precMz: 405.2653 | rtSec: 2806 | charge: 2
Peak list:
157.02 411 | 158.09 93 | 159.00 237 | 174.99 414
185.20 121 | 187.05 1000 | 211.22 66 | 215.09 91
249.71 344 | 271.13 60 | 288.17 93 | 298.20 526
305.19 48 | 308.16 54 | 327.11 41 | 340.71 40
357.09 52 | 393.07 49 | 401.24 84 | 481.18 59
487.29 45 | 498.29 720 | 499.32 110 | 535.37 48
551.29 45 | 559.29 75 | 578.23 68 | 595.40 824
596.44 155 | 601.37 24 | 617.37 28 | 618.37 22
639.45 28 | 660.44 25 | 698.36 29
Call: TIPPLLR
P(correct): 99%
Mods: none
Intensity explained: 81%
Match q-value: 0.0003
Order taken from the database: T1-I2
Assigned peaks: 174.99 (y1); 288.17 (y2); 401.24 (y3); 498.29 (y4); 249.71 (y4++); 595.40 (y5); 298.20 (y5++); 215.09 (b2); 157.02 (y1-H2O); 271.13 (y2-NH3); 481.18 (y4-NH3); 578.23 (y5-NH3); 617.37 (b6-H2O); 187.05 (a2); 499.32 (y4 iso1); 596.44 (y5 iso1)

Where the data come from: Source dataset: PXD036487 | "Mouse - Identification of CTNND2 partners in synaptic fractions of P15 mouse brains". This sample is of Mus musculus origin. The study seeks binding partners of the synaptic protein CTNND2 (delta-catenin) in developing synapses. Synaptic membrane fractions from postnatal day 15 mouse brains were immunoprecipitated with an anti-CTNND2 antibody or control rabbit IgG, and the bound proteins were identified by LC-MS/MS. Recorded for this sample: strain: Swiss; material: brain synaptic membrane fraction; time: postnatal day 15. Peptides were generated by digestion with trypsin. MS/MS on Orbitrap Fusion, fragmentation by HCD. MS2 resolution: low (0.5 m/z tolerance).